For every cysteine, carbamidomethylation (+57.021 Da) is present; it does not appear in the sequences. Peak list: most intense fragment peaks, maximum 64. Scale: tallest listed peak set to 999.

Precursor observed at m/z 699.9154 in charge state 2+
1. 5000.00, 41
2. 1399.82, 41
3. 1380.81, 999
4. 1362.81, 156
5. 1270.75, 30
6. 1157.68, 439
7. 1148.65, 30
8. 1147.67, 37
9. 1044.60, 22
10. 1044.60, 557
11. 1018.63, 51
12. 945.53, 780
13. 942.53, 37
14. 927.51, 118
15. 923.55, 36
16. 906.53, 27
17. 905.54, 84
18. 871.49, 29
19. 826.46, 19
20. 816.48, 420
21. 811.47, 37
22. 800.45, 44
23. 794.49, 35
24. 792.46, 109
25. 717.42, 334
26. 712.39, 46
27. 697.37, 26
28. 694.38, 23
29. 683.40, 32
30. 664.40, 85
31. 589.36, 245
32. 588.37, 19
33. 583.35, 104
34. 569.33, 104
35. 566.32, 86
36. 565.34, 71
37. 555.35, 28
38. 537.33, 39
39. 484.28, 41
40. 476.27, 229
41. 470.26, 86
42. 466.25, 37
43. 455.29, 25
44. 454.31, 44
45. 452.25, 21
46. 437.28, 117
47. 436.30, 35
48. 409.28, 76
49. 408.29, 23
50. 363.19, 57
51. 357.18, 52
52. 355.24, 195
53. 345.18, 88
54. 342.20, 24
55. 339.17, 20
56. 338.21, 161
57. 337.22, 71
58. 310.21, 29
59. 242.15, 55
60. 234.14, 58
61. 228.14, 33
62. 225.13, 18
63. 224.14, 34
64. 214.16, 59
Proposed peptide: QLLVEVQLLESK
Probability correct: 99%
Modified residues: none
Molecular formula: C63H111N15O20
Monoisotopic mass: 1397.8130 Da
Share of listed intensity explained: 70%
Backbone bonds with an ion: 9 of 11
Observed mass: 1397.816 Da
Interpreted peaks: y8 (945.53); y9 (1044.60); y10 (1157.68); y7 (816.48); y6 (717.42); y5 (589.36); y4 (476.27); b3 (355.24); b3-NH3 (338.21); y8-H2O (927.51); b4-NH3 (437.28); b7-H2O (792.46); b5 (583.35); y3-H2O (345.18); int EVQL (470.26); b5-NH3 (566.32); b8-H2O (905.54); b3-H2O (337.22); b5-H2O (565.34); a2 (214.16); y2 (234.14); y3 (363.19); b2 (242.15); int EVQ (357.18); b9-H2O (1018.63); b4 (454.31); int QLLE (484.28); b10-H2O (1147.67); b4-H2O (436.30); b2-H2O (224.14); b10-NH3 (1148.65); a5 (555.35); b8-NH3 (906.53); int LLVE (455.29); int LVE (342.20); int EVQ-H2O (339.17); b2-NH3 (225.13)

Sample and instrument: Source species: Adineta vaga. The sample: material: whole animal soluble protein extract. Proteolysis was carried out with trypsin. Data were collected on timsTOF Pro.